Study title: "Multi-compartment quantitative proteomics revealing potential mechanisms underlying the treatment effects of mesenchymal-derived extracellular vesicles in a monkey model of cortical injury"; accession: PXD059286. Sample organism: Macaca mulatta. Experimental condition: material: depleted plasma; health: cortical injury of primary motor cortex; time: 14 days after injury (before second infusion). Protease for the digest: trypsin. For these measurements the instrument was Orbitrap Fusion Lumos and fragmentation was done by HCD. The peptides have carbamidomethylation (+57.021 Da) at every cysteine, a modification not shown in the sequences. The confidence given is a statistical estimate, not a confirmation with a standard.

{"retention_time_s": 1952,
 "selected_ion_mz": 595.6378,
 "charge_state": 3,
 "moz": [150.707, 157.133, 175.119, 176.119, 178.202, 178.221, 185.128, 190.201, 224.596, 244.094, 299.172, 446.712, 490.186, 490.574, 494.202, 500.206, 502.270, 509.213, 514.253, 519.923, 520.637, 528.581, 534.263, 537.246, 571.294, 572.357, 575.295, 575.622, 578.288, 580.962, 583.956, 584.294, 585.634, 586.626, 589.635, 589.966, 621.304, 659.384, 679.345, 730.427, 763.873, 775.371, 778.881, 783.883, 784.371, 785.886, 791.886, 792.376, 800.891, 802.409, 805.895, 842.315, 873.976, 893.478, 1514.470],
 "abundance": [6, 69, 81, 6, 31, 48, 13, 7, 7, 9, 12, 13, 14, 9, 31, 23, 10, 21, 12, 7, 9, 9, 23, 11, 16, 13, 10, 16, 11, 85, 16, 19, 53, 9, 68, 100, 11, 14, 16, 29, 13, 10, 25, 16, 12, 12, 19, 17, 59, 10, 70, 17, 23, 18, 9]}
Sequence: AINEKLGQYASPTAKR and a calcium ion in place of two protons (+37.947 Da), position not fixed by the fragments 0.40; alternatively other 0.60
Marked peaks:
157.133 → a2
175.119 → y1
185.128 → b2
299.172 → b3
446.712 → b8++
502.270 → y9-H2O++
534.263 → y14+++
572.357 → y5
589.635 → precursor-H2O+++
589.966 → precursor-NH3+++
659.384 → y6
730.427 → y7
791.886 → y14-H2O++
792.376 → y14-NH3++
800.891 → y14++
805.895 → b15++
893.478 → y8